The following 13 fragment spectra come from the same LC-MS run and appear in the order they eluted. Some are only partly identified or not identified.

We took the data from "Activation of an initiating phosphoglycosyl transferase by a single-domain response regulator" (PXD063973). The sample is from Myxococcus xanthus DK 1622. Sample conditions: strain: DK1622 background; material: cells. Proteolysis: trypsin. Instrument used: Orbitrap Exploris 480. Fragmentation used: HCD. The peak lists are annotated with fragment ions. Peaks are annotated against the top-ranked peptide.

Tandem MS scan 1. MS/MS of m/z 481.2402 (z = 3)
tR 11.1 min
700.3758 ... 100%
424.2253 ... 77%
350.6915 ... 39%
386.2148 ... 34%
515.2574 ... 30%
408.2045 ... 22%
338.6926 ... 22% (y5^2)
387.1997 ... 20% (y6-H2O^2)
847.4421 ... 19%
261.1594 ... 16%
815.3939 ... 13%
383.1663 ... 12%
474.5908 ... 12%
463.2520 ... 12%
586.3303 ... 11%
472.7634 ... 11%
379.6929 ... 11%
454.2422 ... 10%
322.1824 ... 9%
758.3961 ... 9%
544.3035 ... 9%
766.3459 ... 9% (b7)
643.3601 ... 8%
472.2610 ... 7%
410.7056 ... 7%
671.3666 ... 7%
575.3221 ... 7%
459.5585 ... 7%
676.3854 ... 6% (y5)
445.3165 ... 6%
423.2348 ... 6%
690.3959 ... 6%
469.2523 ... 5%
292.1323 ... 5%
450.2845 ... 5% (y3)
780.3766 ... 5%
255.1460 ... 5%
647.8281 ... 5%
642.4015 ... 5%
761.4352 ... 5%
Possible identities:
1. LEAHAEDPEFRK [60%]
Likely interfering peptide: LFGKEPNR, 2+, precursor 480.77. Ions: 261.1594: b2 | 386.2148: y3 | 515.2574: y4 | 575.3221: b5 | 700.3758: y6 | 847.4421: y7

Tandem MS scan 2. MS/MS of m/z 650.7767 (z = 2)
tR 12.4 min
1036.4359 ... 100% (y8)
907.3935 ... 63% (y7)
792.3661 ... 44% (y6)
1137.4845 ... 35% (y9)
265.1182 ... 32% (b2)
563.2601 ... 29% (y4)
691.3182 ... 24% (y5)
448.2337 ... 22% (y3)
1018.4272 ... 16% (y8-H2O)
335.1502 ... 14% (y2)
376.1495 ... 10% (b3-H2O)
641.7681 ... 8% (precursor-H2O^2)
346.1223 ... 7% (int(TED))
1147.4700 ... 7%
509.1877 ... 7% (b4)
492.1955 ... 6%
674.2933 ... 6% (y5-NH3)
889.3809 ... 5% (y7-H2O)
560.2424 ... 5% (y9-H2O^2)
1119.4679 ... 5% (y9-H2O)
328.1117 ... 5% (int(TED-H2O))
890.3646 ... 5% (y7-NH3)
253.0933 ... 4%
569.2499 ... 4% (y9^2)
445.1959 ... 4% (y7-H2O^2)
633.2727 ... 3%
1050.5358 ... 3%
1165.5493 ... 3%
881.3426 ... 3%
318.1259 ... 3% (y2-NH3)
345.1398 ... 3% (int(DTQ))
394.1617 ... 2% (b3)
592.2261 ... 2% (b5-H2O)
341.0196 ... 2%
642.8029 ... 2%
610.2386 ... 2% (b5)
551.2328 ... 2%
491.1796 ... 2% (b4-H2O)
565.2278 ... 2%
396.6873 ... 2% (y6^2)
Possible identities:
1. YTEDTQDLC[Carbamidomethyl]R [99%]
Modifications: carbamidomethylation on C9
Molecular formula: C52H81N15O22S
Backbone bonds with an ion: 8 of 9
Order not shown by the fragments: C9-R10

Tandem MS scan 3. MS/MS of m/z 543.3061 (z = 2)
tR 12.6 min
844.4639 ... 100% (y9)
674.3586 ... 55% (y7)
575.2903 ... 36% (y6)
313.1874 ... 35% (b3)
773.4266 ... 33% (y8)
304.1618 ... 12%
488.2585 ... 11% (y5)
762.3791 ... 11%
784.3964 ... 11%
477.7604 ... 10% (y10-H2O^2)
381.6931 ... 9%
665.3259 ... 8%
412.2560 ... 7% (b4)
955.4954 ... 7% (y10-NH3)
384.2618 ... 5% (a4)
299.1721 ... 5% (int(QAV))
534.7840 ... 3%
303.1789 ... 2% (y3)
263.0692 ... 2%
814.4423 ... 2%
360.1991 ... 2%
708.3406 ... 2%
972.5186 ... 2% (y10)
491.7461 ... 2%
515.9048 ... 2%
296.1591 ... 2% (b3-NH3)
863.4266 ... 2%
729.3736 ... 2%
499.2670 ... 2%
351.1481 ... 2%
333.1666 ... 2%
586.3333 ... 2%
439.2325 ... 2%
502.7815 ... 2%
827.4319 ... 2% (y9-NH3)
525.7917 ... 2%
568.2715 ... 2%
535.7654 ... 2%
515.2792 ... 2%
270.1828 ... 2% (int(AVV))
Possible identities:
1. LQAVVSGQGAR [99%]
Modifications: none
Molecular formula: C45H80N16O15
Backbone bonds with an ion: 7 of 10
Order not shown by the fragments: G7-Q8, G9-R11
Likely interfering peptide: M[Oxidation]DTYTHTPPEYTR, 3+, precursor 543.24. Ions: 263.0692: b2 | 439.2325: y3 | 568.2715: y4 | 665.3259: y5 | 762.3791: y6 | 863.4266: y7

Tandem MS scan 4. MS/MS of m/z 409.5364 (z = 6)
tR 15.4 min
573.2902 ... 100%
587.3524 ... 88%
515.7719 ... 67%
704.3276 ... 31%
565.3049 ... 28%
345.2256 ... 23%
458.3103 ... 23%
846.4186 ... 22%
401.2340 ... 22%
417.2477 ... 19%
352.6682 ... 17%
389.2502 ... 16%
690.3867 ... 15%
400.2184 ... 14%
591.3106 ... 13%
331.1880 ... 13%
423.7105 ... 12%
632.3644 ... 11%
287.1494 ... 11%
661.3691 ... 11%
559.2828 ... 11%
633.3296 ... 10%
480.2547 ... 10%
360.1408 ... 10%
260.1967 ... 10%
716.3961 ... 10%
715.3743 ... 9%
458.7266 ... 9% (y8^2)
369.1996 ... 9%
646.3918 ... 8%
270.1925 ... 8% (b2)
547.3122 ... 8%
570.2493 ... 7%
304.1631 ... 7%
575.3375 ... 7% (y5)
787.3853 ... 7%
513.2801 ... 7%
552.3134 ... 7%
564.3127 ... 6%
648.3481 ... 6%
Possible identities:
1. RIC[Carbamidomethyl]VGHSFELAEHPDESANRK [60%]
Likely interfering peptide: LRENYYTIR, 3+, precursor 409.89. Ions: 389.2502: y3 | 513.2801: b4 | 552.3134: y4 | 715.3743: y5

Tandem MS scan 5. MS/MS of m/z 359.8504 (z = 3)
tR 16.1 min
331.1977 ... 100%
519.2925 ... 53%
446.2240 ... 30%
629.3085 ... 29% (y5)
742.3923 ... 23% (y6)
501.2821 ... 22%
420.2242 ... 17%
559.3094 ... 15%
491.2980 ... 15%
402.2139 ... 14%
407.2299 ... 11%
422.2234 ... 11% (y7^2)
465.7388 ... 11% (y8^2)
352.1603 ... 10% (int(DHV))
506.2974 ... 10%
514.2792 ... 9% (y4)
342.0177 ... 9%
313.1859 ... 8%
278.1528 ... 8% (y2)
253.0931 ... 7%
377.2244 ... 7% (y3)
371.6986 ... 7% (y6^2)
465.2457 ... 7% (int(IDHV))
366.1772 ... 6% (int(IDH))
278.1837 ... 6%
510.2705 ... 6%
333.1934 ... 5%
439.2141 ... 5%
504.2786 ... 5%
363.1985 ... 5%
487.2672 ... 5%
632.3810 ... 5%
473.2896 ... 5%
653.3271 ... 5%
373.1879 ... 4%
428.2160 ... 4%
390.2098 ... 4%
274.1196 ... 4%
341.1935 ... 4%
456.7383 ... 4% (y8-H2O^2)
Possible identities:
1. FSTIDHVMK [99%]
Modifications: none
Molecular formula: C48H76N12O14S
Backbone bonds with an ion: 7 of 8
Order not shown by the fragments: M8-K9
Likely interfering peptide: KFGSVLDPSK, 3+, precursor 359.87. Ions: 331.1977: y3 | 333.1934: b3 | 420.2242: b4 | 446.2240: y4 | 519.2925: b5 | 559.3094: y5 | 632.3810: b6

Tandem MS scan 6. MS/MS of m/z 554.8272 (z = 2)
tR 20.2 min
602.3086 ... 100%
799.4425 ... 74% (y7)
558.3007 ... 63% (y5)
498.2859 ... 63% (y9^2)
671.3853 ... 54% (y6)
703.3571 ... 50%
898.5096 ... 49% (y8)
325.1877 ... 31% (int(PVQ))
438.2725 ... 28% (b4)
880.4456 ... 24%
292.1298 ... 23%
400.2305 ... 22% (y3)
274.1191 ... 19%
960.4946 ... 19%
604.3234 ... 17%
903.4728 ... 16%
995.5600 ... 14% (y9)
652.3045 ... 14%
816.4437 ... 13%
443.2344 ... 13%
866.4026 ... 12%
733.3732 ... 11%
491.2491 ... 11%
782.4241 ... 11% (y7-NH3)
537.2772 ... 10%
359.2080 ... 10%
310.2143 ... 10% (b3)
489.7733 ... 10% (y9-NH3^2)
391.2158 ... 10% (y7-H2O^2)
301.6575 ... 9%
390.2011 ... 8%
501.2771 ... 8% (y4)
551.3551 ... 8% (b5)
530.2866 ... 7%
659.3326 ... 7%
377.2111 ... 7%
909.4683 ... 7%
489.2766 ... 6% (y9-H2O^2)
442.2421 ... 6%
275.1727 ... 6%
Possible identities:
1. LPVQLGTPQR [99%]
Modifications: none
Molecular formula: C49H85N15O14
Backbone bonds with an ion: 7 of 9
Order not shown by the fragments: P8-R10

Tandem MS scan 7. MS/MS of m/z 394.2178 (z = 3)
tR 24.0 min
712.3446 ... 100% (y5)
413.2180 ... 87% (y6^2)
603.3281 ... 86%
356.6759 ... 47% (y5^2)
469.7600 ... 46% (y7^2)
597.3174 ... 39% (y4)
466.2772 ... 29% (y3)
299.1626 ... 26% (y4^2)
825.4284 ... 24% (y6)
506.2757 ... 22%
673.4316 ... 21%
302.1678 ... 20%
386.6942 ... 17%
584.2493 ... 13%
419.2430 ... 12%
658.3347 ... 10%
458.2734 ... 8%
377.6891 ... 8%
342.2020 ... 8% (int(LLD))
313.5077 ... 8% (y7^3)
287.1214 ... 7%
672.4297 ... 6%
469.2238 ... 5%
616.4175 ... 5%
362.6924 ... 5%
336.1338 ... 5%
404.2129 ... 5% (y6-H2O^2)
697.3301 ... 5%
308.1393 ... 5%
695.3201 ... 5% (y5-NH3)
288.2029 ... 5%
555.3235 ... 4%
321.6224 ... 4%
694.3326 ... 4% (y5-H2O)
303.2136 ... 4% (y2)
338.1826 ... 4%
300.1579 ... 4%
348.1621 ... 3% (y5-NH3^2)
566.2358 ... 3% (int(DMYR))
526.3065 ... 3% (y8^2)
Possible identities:
1. ELLLDMYRK [99%]
Modifications: none
Molecular formula: C53H89N13O15S
Backbone bonds with an ion: 7 of 8
Order not shown by the fragments: R8-K9

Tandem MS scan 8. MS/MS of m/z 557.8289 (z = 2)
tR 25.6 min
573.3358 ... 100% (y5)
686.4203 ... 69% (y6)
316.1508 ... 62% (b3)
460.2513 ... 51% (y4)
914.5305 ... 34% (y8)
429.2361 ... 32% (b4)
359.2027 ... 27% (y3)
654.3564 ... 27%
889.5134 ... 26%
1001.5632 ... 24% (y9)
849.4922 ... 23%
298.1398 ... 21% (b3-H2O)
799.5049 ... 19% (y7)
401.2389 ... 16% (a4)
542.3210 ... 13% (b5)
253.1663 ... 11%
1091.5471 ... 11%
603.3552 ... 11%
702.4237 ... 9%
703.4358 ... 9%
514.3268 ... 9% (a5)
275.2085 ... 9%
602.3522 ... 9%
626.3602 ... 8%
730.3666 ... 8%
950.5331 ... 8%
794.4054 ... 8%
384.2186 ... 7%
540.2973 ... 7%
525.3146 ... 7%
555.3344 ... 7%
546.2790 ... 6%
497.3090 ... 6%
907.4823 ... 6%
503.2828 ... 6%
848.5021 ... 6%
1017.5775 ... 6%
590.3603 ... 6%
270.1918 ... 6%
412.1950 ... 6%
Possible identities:
1. LSDLLLTPSR [99%]
Modifications: none
Molecular formula: C49H87N13O16
Backbone bonds with an ion: 7 of 9
Order not shown by the fragments: P8-R10

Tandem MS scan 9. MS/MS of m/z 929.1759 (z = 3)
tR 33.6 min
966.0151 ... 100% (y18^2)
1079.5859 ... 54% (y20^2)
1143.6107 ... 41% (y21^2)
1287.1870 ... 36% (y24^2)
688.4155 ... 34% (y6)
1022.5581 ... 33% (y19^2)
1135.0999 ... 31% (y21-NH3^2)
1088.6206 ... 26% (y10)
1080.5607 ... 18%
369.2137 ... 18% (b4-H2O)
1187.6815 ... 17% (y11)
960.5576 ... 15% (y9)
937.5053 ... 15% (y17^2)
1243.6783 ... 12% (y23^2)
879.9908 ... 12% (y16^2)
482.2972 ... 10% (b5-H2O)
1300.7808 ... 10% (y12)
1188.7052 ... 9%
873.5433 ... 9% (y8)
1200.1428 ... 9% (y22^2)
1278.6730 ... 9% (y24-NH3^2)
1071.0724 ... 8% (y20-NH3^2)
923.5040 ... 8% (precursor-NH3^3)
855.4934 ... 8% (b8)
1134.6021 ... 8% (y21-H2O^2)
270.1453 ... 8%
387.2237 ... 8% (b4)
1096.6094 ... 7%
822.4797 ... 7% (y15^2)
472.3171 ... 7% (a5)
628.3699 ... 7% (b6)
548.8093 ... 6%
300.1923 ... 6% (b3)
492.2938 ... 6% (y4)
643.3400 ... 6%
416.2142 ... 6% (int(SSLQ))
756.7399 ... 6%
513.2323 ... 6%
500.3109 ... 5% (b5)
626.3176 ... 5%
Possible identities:
1. IVSSLQNLGDDETLLVQSGKPVGIFR [99%]
Modifications: none
Molecular formula: C123H205N33O40
Backbone bonds with an ion: 17 of 25
Order not shown by the fragments: I1-V2, E12-L14, G19-K20, P21-V22, G23-R26

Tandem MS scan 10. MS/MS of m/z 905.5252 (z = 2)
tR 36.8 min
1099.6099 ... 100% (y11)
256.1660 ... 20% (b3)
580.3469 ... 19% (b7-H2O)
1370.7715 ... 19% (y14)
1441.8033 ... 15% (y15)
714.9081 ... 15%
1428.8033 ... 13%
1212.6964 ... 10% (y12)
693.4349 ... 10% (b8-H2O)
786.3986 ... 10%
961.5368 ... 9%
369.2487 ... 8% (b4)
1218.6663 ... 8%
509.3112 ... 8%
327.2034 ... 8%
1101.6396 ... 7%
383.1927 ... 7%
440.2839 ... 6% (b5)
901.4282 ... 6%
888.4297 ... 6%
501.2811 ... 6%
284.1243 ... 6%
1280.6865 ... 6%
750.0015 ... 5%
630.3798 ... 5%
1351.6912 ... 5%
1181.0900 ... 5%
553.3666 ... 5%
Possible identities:
1. ALALAGTIPAAEALALTSR [90%]
Modifications: none
Molecular formula: C80H140N22O25
Backbone bonds with an ion: 5 of 18
Order not shown by the fragments: A1-A3, G6-T7, P9-R19

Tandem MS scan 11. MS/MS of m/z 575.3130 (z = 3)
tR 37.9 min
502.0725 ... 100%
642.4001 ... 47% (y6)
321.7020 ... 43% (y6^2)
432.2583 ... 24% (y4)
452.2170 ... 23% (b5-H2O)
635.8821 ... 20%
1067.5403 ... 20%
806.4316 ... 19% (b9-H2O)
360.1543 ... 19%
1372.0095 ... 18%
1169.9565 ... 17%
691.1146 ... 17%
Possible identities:
1. [Gln->pyro-Glu]-QSGTLLALGEEPIGSLR [60%]

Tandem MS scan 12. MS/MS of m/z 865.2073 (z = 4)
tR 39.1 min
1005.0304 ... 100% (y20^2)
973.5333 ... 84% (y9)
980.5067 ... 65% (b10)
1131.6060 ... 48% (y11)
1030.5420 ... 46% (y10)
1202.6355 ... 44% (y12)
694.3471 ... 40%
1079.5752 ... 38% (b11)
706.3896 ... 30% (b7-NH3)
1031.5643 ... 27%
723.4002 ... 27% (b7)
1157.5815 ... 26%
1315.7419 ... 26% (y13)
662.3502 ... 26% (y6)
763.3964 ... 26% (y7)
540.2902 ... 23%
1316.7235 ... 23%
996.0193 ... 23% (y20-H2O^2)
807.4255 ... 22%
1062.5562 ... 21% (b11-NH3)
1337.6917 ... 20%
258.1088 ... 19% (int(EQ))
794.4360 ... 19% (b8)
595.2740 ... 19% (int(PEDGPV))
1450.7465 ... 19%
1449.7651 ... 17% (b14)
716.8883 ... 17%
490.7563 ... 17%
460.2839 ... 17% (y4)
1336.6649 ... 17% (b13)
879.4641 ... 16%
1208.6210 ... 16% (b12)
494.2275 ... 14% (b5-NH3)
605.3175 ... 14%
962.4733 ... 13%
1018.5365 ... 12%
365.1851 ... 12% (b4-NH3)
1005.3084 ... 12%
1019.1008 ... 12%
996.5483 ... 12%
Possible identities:
1. QPGVELVAGEVEQLPEDGPVVIATGPLTSDALTR [90%]
Modifications: none
Molecular formula: C151H249N39O53
Backbone bonds with an ion: 15 of 33
Order not shown by the fragments: Q1-V7, G9-E10, P15-V21, P26-L27, S29-D30, A31-R34

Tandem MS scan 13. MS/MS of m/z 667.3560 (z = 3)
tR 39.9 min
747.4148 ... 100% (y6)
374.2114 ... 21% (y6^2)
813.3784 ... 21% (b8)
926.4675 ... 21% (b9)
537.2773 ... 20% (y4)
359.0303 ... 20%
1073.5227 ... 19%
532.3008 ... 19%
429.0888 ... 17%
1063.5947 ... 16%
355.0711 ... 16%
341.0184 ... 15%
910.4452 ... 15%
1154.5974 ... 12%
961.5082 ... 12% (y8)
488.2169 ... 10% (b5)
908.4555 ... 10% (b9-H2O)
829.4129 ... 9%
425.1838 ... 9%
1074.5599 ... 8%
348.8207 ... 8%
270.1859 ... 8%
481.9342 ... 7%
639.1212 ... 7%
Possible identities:
1. SGPVM[Oxidation]PDLIIDVPLFSQR [90%]
Modifications: oxidation on M5
Molecular formula: C90H146N22O27S
Backbone bonds with an ion: 6 of 17
Order not shown by the fragments: S1-M5, P6-L8, D11-V12, P13-L14, F15-R18